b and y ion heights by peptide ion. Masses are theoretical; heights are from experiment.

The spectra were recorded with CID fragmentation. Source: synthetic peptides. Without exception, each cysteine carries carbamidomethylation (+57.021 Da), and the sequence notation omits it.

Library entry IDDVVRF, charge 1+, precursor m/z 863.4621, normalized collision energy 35
(635.351,100) y5
(520.324,42) y4
(698.383,14) b6
(344.145,3) b3
(443.214,3) b4
(322.187,1) y2
(421.256,1) y3
(542.282,1) b5

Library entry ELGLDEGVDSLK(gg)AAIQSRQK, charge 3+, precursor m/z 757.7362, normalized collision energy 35
(807.950,100) y14 2+
(872.471,81) y15 2+
(929.984,80) y16 2+
(1015.458,38) b10
(729.905,37) y12 2+
(779.439,16) y13 2+
(672.391,11) y11 2+
(986.527,11) y17 2+
(657.309,8) b6
(920.968,5) b17 2+
(646.363,4) y5
(685.844,4) b12 2+
(415.746,3) y7 2+
(572.333,3) y9 2+
(628.875,3) y10 2+
(714.330,3) b7
(721.362,3) b13 2+
(830.484,3) y7
(901.521,3) y8
(1063.048,3) b19 2+
(300.155,2) b3
(413.239,2) b4
(451.264,2) y8 2+
(518.305,2) y4
(813.399,2) b8
(928.426,2) b9
(243.134,1) b2
(431.272,1) y3
(528.266,1) b5
(877.452,1) b16 2+
(1071.579,1) y19 2+

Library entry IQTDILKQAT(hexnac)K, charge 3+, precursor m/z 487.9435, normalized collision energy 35
(610.840,100) y9 2+
(674.870,52) y10 2+
(242.150,24) b2
(502.803,8) y7 2+
(560.316,5) y8 2+
(458.225,4) b4
(650.336,4) y4
(684.393,3) b6
(812.488,3) b7
(389.719,2) y5 2+
(446.261,2) y6 2+
(451.240,2) y2
(571.309,2) b5
(343.198,1) b3
(522.277,1) y3
(658.359,1) b10 2+

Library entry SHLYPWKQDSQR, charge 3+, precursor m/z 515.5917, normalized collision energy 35
(660.838,100) y10 2+
(633.295,39) y5
(225.098,34) b2
(604.296,32) y9 2+
(522.765,26) y8 2+
(338.182,23) b3
(505.237,17) y4
(390.210,16) y3
(501.246,15) b4
(784.378,15) b6
(578.283,11) b9 2+
(761.390,8) y6
(912.473,6) b7
(381.199,5) y6 2+
(317.151,4) y5 2+
(474.238,4) y7 2+
(175.119,2) y1
(195.608,2) y3 2+
(598.298,2) b5
(947.469,2) y7
(1044.522,2) y8

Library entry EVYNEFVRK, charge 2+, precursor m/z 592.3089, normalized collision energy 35
(478.253,100) y7 2+
(792.436,60) y6
(549.351,58) y4
(955.500,58) y7
(527.788,45) y8 2+
(678.393,33) y5
(303.214,30) y2
(1037.505,18) b8
(396.722,16) y6 2+
(402.282,16) y3
(229.118,14) b2
(635.267,9) b5
(506.225,5) b4
(519.256,5) b8 2+
(392.182,3) b3
(782.336,3) b6
(881.404,3) b7
(1054.568,2) y8

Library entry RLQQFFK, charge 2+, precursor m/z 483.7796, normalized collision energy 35
(673.378,100) b5
(820.446,98) b6
(526.310,50) b4
(294.181,28) y2
(398.251,15) b3
(441.250,13) y3
(147.113,10) y1
(810.451,5) y6
(263.658,4) b4 2+
(569.308,4) y4
(270.192,3) b2
(337.193,3) b5 2+
(697.367,3) y5

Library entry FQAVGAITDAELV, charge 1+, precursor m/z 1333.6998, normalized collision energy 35
(1216.621,100) b12
(1103.537,70) b11
(974.494,17) b10
(687.382,13) b7
(1058.573,13) y11
(903.457,11) b9
(760.409,6) y7
(788.430,5) b8
(888.467,5) y9
(987.536,5) y10
(574.298,3) b6
(647.325,1) y6

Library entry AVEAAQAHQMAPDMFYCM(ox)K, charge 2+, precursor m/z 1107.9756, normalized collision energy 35
(1037.483,100) b10
(906.443,75) b9
(895.351,66) y6
(1320.600,64) b13
(1178.468,56) y9
(1309.508,49) y10
(778.384,40) b8
(958.402,39) y16 2+
(1574.626,28) y12
(1598.709,27) b15
(1761.772,26) b16
(617.242,24) y4
(1437.567,20) y11
(1022.923,19) y17 2+
(641.325,18) b7
(764.311,18) y5
(922.883,18) y15 2+
(1451.641,16) b14
(1645.663,15) y13
(1010.378,14) y7
(1072.457,14) y18 2+
(961.405,13) b17 2+
(454.179,12) y3
(887.364,8) y14 2+
(570.288,7) b6
(787.817,7) y12 2+
(1921.803,6) b17
(371.193,5) b4
(442.230,5) b5
(554.764,5) b11 2+
(726.324,5) b14 2+
(881.390,5) b16 2+
(1034.923,4) b18 2+
(589.738,2) y9 2+
(603.290,2) b12 2+
(655.258,2) y10 2+
(799.858,2) b15 2+
(823.335,2) y13 2+
(1844.759,2) y15
(719.287,1) y11 2+
(1205.573,1) b12
(1915.796,1) y16